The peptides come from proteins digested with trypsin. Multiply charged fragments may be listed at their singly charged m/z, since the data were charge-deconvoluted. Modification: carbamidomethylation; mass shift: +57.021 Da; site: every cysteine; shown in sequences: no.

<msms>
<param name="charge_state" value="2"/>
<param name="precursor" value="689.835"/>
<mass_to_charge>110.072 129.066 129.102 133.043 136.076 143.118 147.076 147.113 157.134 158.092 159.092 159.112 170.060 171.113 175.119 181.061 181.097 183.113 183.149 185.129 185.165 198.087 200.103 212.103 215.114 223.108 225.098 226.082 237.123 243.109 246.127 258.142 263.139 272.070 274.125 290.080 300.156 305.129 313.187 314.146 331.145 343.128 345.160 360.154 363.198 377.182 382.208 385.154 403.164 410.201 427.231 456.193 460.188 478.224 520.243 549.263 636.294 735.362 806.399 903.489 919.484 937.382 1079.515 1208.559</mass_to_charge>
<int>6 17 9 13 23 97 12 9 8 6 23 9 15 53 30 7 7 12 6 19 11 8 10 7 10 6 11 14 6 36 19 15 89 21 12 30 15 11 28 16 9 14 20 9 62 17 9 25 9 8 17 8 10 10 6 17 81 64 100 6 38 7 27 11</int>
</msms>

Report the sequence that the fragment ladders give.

The precursor's neutral mass is 1377.655 Da, given m/z 689.835 and charge 2+.

The y-ion series, read from the C-terminus, with a start of 19.018 (water plus a proton):
y1 175.119: +156.101 = R
y3 363.198: +188.079 = a mass that would fit G + M, or S + T
y4 478.224: +115.026 = D
y5 549.263: +71.039 = A
y6 636.294: +87.031 = S
y7 735.362: +99.068 = V
y8 806.399: +71.037 = A
y9 919.484: +113.085 = L/I
y10 1079.515: +160.031 = C(+57.02)
y11 1208.559: +129.044 = E
MH+ - last y ion: 170.10 = a mass that would fit A + V, or G + L/I

We read the b series from the N-terminus, starting from a proton (1.007):
b2 171.113: +170.106 = a mass that would fit A + V, or G + L/I
b3 300.156: +129.043 = E
b4 460.188: +160.032 = C(+57.02)

Sequence with mass gaps: (170.106 Da)ECLAVSAD(188.079 Da)R. L stands for leucine or isoleucine, which have the same mass.

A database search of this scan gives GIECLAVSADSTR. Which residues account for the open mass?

GI accounts for the 170.106 gap (calc. 170.106).
ST accounts for the 188.079 gap (calc. 188.080).
Total: 1377.656 Da calculated, 1377.655 Da from the precursor.

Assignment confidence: 0.99
Ion assignments:
133.043	immonium C(cam)
143.118	a2
157.134	internal LA-CO
158.092	y1-NH3
171.113	b2
175.119	y1
185.129	internal LA
272.070	internal EC-H2O
290.080	internal EC
300.156	b3
345.160	internal CLA
363.198	y3
385.154	internal IEC-H2O
403.164	internal IEC
460.188	b4
478.224	y4
549.263	y5
636.294	y6
735.362	y7
806.399	y8
919.484	y9
1079.515	y10
1208.559	y11